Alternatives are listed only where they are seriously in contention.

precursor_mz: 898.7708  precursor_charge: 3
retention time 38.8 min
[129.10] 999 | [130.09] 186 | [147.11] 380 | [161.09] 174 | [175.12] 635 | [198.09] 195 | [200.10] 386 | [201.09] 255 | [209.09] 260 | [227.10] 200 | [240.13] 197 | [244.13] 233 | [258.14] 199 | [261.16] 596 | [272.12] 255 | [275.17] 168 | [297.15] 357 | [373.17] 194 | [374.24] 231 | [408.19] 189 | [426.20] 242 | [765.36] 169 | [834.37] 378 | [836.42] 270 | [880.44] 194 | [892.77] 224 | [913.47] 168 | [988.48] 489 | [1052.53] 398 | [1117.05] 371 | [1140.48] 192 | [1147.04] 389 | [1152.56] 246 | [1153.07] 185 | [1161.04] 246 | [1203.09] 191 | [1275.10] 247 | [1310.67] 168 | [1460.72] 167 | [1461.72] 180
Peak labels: {"y1+": 147.11, "y2+": 261.16, "y3+": 374.24, "y15++": 880.44, "y17++": 988.48, "y18++": 1052.53, "y19++": 1117.05, "y20++": 1152.56, "y21++": 1203.09, "b21++": 1161.04, "y1-H2O+": 129.10, "y1-NH3+": 130.09, "y2-NH3+": 244.13, "b3-H2O+": 272.12, "b4-H2O+": 373.17, "a2+": 161.09, "parent-H2O+++": 892.77, "int. AQ": 200.10, "int. AE": 201.09, "int. EK-H2O": 240.13, "int. EK": 258.14}
What it could be:
1. TSTTAEKTDEEEKEDRAAQSLLNK, 0.90
PTMs: none; Calculated mass: 2693.2992 Da; Error: -3.2 ppm; Backbone bonds with an ion: 9 of 23; Protein match: ATP-dependent RNA helicase DDX19A (DDX19A, Q9NUU7); Location: 40-63; Measured neutral mass: 2693.291 Da; Residues whose order the peaks leave open: T1-T3, T8-D9, E10-L21

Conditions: Species: Homo sapiens. The sample: clinical group: histologically normal; time: adult; material: frontal cortex; extract: basic reversed-phase peptide fractionation; method: basic reversed-phase fractionation, LTQ Orbitrap Elite; fraction: 07. Cleavage enzyme: trypsin. Acquired with HCD fragmentation.